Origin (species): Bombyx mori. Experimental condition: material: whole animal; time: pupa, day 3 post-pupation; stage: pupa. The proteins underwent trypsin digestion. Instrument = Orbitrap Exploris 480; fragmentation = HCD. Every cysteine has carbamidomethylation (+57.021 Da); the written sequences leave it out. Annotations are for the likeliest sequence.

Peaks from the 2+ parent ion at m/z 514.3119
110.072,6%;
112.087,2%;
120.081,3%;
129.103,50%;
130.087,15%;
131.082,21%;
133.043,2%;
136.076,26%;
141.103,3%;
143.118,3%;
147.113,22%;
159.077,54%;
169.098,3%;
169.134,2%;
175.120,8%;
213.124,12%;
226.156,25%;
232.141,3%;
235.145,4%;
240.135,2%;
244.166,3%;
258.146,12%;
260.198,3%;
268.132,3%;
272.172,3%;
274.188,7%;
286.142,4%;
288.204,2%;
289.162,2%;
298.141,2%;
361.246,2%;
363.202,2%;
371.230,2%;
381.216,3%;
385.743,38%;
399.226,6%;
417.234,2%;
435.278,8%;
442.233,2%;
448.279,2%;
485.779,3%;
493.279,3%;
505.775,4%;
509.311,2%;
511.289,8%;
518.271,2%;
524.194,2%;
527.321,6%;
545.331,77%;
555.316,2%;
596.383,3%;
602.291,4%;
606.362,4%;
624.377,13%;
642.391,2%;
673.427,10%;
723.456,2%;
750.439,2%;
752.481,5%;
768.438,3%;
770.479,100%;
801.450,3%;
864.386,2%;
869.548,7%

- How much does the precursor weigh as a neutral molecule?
  Taking the proton mass 1.00728 off the m/z and then multiplying by 2 gives 1026.609 Da.

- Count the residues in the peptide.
  Its length is 10 residues.

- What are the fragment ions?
  770.479: y7; 545.331: y5; 159.077: b2; 129.103: y1-H2O; 385.743: y7++; 226.156: int. PK; 147.113: y1; 131.082: a2; 130.087: y1-NH3; 624.377: int. PKPSTI; 258.146: b3; 673.427: y6; 511.289: int. PKPST; 435.278: y8++; 869.548: y8; 399.226: int. PSTI; 527.321: y5-H2O; 286.142: int. PST; 268.132: int. PST-H2O; 260.198: y2; 240.135: b3-H2O; 361.246: y3; 448.279: y4

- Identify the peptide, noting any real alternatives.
  SAVPKPSTIK, 99%

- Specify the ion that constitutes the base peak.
  The signal at m/z 770.479 is annotated y7: the last 7 residues (PKPSTIK), charge 1+.

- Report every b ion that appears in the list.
  b2 and b3.

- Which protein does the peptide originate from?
  Sex-specific storage-protein 2 (SP2, P20613), residues 17 to 26 (other genes whose proteins hold it: 1).